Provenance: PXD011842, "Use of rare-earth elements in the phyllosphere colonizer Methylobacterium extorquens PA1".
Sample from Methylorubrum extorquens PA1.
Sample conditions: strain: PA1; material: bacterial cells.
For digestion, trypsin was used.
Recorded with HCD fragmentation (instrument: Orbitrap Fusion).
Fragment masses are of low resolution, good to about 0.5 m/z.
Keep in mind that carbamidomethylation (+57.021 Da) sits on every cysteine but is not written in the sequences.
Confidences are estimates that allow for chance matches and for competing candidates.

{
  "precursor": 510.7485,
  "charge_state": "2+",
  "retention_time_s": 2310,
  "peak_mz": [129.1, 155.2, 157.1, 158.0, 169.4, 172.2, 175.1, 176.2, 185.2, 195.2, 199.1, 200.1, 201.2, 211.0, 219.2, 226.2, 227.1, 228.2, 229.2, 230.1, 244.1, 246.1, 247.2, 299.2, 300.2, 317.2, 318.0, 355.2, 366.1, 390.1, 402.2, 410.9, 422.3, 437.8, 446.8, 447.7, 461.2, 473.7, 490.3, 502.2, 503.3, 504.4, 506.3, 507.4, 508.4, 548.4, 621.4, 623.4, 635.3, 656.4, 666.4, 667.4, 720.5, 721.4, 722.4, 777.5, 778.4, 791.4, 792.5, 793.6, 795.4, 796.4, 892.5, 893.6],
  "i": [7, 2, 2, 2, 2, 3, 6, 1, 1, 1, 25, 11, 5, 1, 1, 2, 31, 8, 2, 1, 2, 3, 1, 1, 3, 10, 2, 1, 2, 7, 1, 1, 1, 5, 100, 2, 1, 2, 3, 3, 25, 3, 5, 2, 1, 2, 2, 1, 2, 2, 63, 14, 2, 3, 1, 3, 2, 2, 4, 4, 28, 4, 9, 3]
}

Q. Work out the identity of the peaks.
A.
  129.1 b(2)
  175.1 y(1)
  246.1 y(2)
  300.2 y(3)-NH3
  317.2 y(3)
  446.8 y(7)(2+)
  490.3 a(5)
  503.3 y(4)
  504.4 y(4)+i
  666.4 y(5)
  667.4 y(5)+i
  777.5 y(6)-H2O
  795.4 y(6)
  796.4 y(6)+i
  892.5 y(7)
  893.6 y(7)+i

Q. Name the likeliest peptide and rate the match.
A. GAPEYWAAR
P(correct): 99%